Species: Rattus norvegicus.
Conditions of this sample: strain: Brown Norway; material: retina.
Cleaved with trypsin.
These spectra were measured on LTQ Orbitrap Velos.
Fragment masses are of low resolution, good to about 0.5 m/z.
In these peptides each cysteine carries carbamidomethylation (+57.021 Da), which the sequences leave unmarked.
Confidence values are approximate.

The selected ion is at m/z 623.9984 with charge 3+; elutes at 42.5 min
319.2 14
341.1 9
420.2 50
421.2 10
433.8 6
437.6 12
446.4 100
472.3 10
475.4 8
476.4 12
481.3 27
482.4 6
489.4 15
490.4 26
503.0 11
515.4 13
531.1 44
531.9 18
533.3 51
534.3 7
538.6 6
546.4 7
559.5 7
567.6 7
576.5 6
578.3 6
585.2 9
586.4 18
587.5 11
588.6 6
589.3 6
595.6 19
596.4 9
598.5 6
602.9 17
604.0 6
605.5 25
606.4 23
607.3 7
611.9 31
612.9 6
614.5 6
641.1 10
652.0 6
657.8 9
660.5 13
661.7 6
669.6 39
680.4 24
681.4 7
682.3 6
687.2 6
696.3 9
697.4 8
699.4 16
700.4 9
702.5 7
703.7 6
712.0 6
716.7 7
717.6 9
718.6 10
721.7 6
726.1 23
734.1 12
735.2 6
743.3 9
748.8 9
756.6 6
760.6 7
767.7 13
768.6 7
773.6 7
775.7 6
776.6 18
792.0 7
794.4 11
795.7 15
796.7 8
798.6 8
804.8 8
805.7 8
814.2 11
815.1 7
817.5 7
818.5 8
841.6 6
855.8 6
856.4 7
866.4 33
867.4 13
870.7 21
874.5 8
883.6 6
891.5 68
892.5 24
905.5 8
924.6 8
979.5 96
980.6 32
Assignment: TILHGGTGELPNFITGSR
P(correct): 99%
Not ruled out: none in contention
PTMs: none | Calculated monoisotopic mass: 1868.9745 Da | Mass error: -0.6 ppm | Explained intensity: 45% | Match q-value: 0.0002 | Species: Rattus norvegicus
Identified fragments: y3 (319.2), y4 (420.2), y4 isotope (421.2), b9++ (433.8), y8++ (446.4), b10++ (490.4), y9++ (503.0), y5 (533.3), y5 isotope (534.3), b13++ (669.6), y6 or b7 (680.4), b14++ (726.1), b15++ (776.6), y7 (794.4), b9 (866.4), b9 isotope (867.4), y8-NH3 (874.5), y8 (891.5), y8 isotope (892.5), b10 (979.5), b10 isotope (980.6)